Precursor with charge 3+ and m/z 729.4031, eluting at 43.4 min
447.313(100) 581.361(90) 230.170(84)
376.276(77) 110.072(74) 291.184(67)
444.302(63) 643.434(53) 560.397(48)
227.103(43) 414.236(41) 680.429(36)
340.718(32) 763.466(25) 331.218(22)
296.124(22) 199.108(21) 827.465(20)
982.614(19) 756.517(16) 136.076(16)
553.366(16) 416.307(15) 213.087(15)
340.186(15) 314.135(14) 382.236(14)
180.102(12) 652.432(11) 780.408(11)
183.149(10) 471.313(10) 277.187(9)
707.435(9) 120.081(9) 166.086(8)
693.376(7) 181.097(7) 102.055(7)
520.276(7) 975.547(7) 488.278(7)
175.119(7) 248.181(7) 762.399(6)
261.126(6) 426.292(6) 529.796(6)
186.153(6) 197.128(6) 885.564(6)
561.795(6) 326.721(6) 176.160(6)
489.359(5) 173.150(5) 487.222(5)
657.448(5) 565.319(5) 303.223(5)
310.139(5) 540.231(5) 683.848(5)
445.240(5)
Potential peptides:
* [+229.1629]-TIHVM[+15.9949]PDTPEIM[+15.9949]LAK[+229.1629] 99%
PTMs: a TMT 6/10/11-plex tag on the N-terminus, oxidation on M5, oxidation on M12 and a TMT 6/10/11-plex tag on K15
Molecular formula: C91[13C]8H166N20[15N]2O28S2
Calculated monoisotopic mass: 2185.1892 Da
Precursor mass error: -0.8 ppm
Explained intensity: 86%
Source protein: Nebulin (Neb, A0A571BF58)
Taxon: Mus musculus
Annotation: 376.28 is y1, 447.31 is y2, 560.40 is y3, 707.44 is y4, 331.22 is b1, 444.30 is b2, 581.36 is b3, 291.18 is b3++, 680.43 is b4, 340.72 is b4++, 827.47 is b5, 414.24 is b5++, 520.28 is b7++, 683.85 is b10++, 643.43 is y4-CH4SO, 756.52 is y5-CH4SO, 885.56 is y6-CH4SO, 982.61 is y7-CH4SO, 426.29 is b2-H2O, 763.47 is b5-CH4SO, 975.55 is b7-CH4SO, 561.80 is b8-H2O++, 303.22 is a1, 416.31 is a2, 553.37 is a3, 652.43 is a4, 181.10 is int. TP-H2O, 199.11 is int. TP, 213.09 is int. PD, 227.10 is int. PE, 261.13 is int. IM[+15.9949], 296.12 is int. PDT-H2O, 314.14 is int. PDT, 340.19 is int. PEI, 487.22 is int. PEIM[+15.9949], 540.23 is int. PDTPE, 102.06 is imm. E, 110.07 is imm. H, 230.17 is cleaved tag

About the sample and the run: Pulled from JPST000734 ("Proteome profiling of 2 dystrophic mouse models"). Taxonomy: Mus musculus. Experimental condition: strain: C57BL/6 background; material: tibialis anterior muscle; health: mixed: healthy and Duchenne muscular dystrophy models; multiplexed genotypes: wild type, mdx, mdx52 (3 mice each); fraction: IEF fraction 66. The proteins underwent trypsin digestion. Setup: Q Exactive, HCD.